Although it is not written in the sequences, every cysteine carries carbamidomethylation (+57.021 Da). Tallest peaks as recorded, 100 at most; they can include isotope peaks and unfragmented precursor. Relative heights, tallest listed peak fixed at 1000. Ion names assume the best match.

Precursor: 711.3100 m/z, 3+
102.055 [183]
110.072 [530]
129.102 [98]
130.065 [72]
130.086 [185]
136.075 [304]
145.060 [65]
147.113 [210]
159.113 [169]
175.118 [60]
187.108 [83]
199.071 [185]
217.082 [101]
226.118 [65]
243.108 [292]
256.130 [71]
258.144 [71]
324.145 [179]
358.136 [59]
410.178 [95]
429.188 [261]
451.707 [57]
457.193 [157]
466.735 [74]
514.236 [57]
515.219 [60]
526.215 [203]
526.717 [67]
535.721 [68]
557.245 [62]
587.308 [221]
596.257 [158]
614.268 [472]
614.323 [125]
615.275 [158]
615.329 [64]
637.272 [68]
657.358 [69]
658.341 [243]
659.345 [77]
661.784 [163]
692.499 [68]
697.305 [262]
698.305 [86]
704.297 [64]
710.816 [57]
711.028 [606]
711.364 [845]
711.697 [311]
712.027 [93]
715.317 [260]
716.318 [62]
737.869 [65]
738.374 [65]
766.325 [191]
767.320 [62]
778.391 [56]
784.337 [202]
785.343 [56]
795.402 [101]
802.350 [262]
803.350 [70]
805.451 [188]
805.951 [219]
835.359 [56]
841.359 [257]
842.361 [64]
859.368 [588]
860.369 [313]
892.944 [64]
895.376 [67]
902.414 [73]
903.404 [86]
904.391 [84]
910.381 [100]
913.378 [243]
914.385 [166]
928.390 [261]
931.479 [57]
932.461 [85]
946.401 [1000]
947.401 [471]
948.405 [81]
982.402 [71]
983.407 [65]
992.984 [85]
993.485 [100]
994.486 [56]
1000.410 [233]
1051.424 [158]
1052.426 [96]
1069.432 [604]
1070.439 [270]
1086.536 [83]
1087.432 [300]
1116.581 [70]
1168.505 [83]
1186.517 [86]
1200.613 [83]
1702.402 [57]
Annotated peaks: y9 at 946.40; b11-H2O at 1069.43; y8 at 859.37; Imm-H at 110.07; y5 at 614.27; y9 isotope at 947.40; y8 isotope at 860.37; y2 at 243.11; b11-H2O isotope at 1070.44; y7 at 802.35; b7 at 697.31; y9-H2O at 928.39; y3 at 429.19; y6 at 715.32; y8-H2O at 841.36; b9 at 913.38; b10 at 1000.41; b8 at 784.34; b8-H2O at 766.33; SE-H2O internal at 199.07; Imm-E at 102.06; HW internal at 324.15; SV-CO internal at 159.11; b9 isotope at 914.39; y5 isotope at 615.28; b6 at 596.26; b9++ at 457.19; SE internal at 217.08; b5 at 410.18; b7 isotope at 698.31; b12 at 1186.52; SV internal at 187.11; b12-H2O at 1168.51; y9 2nd isotope at 948.41; b10-H2O at 982.40; y7 isotope at 803.35; b13++ at 637.27; b9-H2O at 895.38; b2 at 145.06; b10-H2O isotope at 983.41; y8-H2O isotope at 842.36; y6 isotope at 716.32; y4 at 557.25; y10-H2O++ at 514.24; b8 isotope at 785.34
Peptide candidates:
#1 GSAGHWTSESSVSGSTGQWHS | 0.90
Molecular formula: C89H126N28O34; Precursor error: +4.2 ppm; Bond coverage: 15 of 20; Protein match: Fibrinogen alpha chain (FGA, P02671); Residues: 368-388; Organism: Homo sapiens; Order not fixed by the main ion series: G1-S2, A3-H5, S11-V12, H20-S21

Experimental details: The sample is from Homo sapiens. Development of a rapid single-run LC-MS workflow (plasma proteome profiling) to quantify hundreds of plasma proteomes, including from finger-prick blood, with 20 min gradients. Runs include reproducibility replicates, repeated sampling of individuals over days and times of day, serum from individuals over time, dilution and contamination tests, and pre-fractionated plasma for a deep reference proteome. Recorded for this sample: extract: depleted plasma, basic reversed-phase peptide fraction; fraction: 6. The spectra were recorded with HCD fragmentation.